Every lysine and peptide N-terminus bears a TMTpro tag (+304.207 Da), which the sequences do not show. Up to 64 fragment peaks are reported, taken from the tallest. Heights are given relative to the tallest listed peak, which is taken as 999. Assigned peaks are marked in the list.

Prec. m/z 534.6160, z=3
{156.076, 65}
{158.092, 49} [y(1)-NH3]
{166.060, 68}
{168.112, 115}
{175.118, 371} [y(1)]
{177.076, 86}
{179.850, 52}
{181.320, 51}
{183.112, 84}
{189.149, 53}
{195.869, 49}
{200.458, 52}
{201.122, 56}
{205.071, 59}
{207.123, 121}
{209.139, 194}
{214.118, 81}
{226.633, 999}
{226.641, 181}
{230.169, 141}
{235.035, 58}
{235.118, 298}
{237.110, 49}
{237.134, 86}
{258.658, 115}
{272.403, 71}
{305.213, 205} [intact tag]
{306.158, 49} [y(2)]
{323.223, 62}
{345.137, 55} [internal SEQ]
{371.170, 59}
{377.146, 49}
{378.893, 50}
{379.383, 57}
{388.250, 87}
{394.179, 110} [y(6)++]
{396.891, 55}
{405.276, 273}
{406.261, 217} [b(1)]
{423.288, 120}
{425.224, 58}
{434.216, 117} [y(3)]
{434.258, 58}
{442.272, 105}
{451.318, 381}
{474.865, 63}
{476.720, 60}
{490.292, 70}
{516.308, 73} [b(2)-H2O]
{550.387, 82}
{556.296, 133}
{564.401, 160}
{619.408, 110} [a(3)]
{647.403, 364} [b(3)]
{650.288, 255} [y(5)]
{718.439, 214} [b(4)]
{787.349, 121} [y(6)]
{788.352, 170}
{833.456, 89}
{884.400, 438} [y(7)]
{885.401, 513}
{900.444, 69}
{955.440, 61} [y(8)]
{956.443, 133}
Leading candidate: TQLAPHSEQMR
Posterior probability: 0.99
Modifications: only the fixed ones; Chemical formula: C61[13C]7H113N19[15N]2O21S; Calculated monoisotopic mass: 1600.8316 Da; Precursor mass error: -3.4 ppm; Share of listed intensity explained: 31%; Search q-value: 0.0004; Source protein: Apolipoprotein A-I (Apoa1, Q00623); Position in protein: 184-194; Species: Mus musculus; Residues the ladder does not order: Q2-L3, S7-E8

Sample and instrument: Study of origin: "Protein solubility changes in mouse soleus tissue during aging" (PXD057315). Organism of origin: Mus musculus. The study examines how protein solubility changes in mouse soleus muscle during aging, profiling soluble and insoluble (insolubilome) protein fractions. Samples were multiplexed with 18-plex TMT, so each run holds a mix of conditions; the runs are basic pH reverse phase fractions of one TMT mix. Recorded for this sample: run type: fraction series; material: soleus muscle; fraction: 54. The digestion used trypsin. Note that the data were acquired on Orbitrap Exploris 480 with HCD fragmentation.